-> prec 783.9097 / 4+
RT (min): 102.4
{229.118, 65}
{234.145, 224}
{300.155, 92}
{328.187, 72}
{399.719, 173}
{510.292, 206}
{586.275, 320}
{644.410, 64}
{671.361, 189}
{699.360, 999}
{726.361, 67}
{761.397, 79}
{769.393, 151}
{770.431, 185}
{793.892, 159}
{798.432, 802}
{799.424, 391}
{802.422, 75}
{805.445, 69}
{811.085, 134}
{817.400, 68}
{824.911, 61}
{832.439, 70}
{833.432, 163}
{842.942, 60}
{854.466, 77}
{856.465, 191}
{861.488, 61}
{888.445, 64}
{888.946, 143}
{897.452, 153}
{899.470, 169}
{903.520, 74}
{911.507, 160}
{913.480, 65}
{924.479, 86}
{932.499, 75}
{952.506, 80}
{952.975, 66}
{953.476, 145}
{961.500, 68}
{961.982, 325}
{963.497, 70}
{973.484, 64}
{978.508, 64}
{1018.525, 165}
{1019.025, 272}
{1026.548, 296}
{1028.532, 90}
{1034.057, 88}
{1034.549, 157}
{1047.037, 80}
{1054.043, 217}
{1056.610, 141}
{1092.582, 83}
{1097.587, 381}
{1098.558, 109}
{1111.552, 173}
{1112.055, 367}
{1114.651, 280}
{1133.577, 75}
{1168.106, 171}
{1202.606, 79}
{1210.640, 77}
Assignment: (+43.01)-RTPMGIVLDALEQQEEGINRLTDYISK
P(correct): 0.99
Chemical formula: C134H222N38O46S | Calculated monoisotopic mass: 3131.5921 Da | Bonds covered: 14 of 26 | Protein match: PRA1 family protein 3 (ARL6IP5, O75915) | Position in protein: 159-185 | Organism: Homo sapiens | Neutral mass: 3131.610 Da | Residues whose order the peaks leave open: T2-G5, E15-L21, T22-D23, Y24-I25, S26-K27
Matched peaks: 234.145 [y2], 510.292 [y4], 726.361 [y6], 769.393 [y13(2+)], 833.432 [y14(2+)], 897.452 [y15(2+)], 961.982 [y16(2+)], 1018.525 [y17(2+)], 1054.043 [y18(2+)], 1111.552 [y19(2+)], 1168.106 [y20(2+)], 978.508 [y26(3+)], 586.275 [b5], 699.360 [b6], 798.432 [b7], 399.719 [b7(2+)], 911.507 [b8], 1026.548 [b9], 1097.587 [b10], 1210.640 [b11], 1092.582 [y9-NH3], 824.911 [y14-NH3(2+)], 888.445 [y15-H2O(2+)], 888.946 [y15-NH3(2+)], 952.975 [y16-H2O(2+)], 953.476 [y16-NH3(2+)], 770.431 [a7], 229.118 [int LD], 300.155 [int LDA], 328.187 [int VLD], 1019.025 [y17(2+) 13C], 1112.055 [y19(2+) 13C]

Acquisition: Origin (species): Homo sapiens. The proteins were cleaved with trypsin. Ion dissociation was performed by HCD.